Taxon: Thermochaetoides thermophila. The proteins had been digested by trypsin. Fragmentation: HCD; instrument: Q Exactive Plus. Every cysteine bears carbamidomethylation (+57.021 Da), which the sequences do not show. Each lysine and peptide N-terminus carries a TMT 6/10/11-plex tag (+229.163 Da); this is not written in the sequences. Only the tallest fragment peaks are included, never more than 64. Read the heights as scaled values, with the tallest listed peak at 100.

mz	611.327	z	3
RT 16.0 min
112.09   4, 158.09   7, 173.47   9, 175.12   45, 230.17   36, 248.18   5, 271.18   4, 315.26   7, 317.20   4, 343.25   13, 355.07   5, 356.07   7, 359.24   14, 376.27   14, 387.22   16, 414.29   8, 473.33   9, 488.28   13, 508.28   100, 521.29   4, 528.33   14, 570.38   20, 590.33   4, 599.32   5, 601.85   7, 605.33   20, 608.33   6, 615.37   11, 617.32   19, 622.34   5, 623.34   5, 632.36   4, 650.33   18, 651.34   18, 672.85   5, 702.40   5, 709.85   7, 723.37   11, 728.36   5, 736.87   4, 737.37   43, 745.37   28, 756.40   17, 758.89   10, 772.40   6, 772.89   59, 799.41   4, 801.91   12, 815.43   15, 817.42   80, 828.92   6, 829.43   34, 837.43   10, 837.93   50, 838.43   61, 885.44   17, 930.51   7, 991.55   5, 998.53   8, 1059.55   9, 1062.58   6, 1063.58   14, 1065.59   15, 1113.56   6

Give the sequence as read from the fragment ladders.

Precursor neutral mass is 1830.959 Da (m/z 611.327, charge state 3+).

y series | from C-terminus | start H2O + H+ (19.018):
y1 175.12: +156.10 = R
y3 359.24: +184.12 = a gap that could be A + L/I
y4 488.28: +129.04 = E
y5 617.32: +129.04 = E
The gap from the last y ion to the whole peptide (MH+) is 1214.65, which corresponds to residues not identified by this step

b series read N-terminus first; origin at a proton (1.007):
b1 343.25: +342.24 = L/I with the terminal +229.16
b2 414.29: +71.04 = A
b3 528.33: +114.04 = N
b4 615.37: +87.04 = S
b5 702.40: +87.03 = S
b6 817.42: +115.02 = D
b7 930.51: +113.09 = L/I
b8 1059.55: +129.04 = E

Between the cleavages of b 1059.55 and y 617.32, by the precursor mass: 156.10 = R

What the steps support is LANSSDLEREE[184.12]R; they leave the rest open. L is written for L/I.

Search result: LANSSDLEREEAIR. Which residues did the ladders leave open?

- AI: calculated 184.121, observed 184.12
The peptide's calculated mass is 1830.964 Da.

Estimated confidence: 99%
Peak annotations: y8^2 = 508.28 | b6 = 817.42 | b12^2 = 772.89 | y1 = 175.12 | b11^2 = 737.37 | whole tag = 230.17 | b13^2 = 829.43 | y13^2 = 745.37 | parent-18^3 = 605.33 | y5 = 617.32 | y7-17 = 885.44 | y6-17 = 756.40 | y6^2 = 387.22 | y3 = 359.24 | b3 = 528.33 | b1 = 343.25 | y4 = 488.28 | b4 = 615.37 | b8 = 1059.55 | b2 = 414.29 | y8-17 = 998.53 | b7 = 930.51 | y12^2 = 709.85 | y1-17 = 158.09 | a1 = 315.26 | y9-17 = 1113.56 | b9^2 = 608.33 | b5 = 702.40 | b10^2 = 672.85 | y5-18 = 599.32 | b6-18 = 799.41 | y2-17 = 271.18 | imm. R-17 = 112.09